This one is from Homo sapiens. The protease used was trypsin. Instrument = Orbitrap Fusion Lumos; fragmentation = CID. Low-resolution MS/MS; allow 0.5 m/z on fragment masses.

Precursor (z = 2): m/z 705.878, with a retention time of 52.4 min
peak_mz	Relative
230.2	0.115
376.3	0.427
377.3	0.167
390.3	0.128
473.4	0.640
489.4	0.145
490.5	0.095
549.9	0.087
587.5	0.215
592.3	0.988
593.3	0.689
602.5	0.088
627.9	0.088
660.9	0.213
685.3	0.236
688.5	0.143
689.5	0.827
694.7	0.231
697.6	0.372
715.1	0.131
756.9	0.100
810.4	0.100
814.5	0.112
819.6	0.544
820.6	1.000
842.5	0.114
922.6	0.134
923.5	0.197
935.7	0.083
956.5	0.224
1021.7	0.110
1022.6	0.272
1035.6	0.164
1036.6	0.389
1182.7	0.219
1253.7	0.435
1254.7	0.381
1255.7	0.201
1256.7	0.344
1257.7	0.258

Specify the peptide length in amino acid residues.
Its length is 8 residues.

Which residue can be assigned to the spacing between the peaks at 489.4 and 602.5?
The spacing of 113.1 matches leucine or isoleucine (L/I), whose residue mass is 113.1.

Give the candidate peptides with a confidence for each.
{"[TMT6plex]-C[Carbamidomethyl]SDGC[Carbamidomethyl]LIK[TMT6plex]": "high, 98%"}

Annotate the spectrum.
| m/z | ion |
|---|---|
| 376.3 | y1 |
| 390.3 | b1 |
| 489.4 | y2 |
| 592.3 | b3 |
| 602.5 | y3 |
| 819.6 | y5 |
| 922.6 | b6 |
| 1021.7 | y7 |
| 1035.6 | b7 |

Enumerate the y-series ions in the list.
y1, y2, y3, y5 and y7.